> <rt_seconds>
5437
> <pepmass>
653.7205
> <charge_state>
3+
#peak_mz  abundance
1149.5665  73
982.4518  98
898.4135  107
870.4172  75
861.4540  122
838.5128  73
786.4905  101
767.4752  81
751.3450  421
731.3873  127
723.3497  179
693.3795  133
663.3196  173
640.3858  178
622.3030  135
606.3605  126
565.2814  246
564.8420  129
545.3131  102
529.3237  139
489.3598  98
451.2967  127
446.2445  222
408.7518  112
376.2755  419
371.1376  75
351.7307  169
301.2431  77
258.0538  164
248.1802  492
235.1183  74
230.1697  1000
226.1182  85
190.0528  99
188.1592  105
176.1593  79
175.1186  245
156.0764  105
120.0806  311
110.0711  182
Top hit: [+229.1629]-K[+229.1629]DNIQAM[+15.9949]VIVPTR (0.90)
Mods: a TMT 6/10/11-plex tag on the N-terminus, a TMT 6/10/11-plex tag on K1 and oxidation on M7
Elemental formula: C80[13C]8H153N21[15N]2O24S
Error: +0.4 ppm
Protein match: Probable ATP-dependent RNA helicase DDX6 (DDX6, F1SAJ5)
Organism: Sus scrofa
Observed mass: 1958.140 Da
What each peak is: 175.1186: y1 | 351.7307: b2²⁺ | 408.7518: b3²⁺ | 529.3237: b5²⁺ | 564.8420: b6²⁺ | 767.4752: y7-CH4SO | 838.5128: y8-CH4SO | 230.1697: whole tag

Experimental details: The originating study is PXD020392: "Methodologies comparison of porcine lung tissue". The sample originates from Sus scrofa domesticus. Experimental condition: material: lung tissue; tmt mix: control and hydrogen sulfide inhalation lung samples; fraction: fraction 4. The peptides come from proteins digested with trypsin. The spectra come from Orbitrap Fusion Lumos, and fragmentation was by HCD.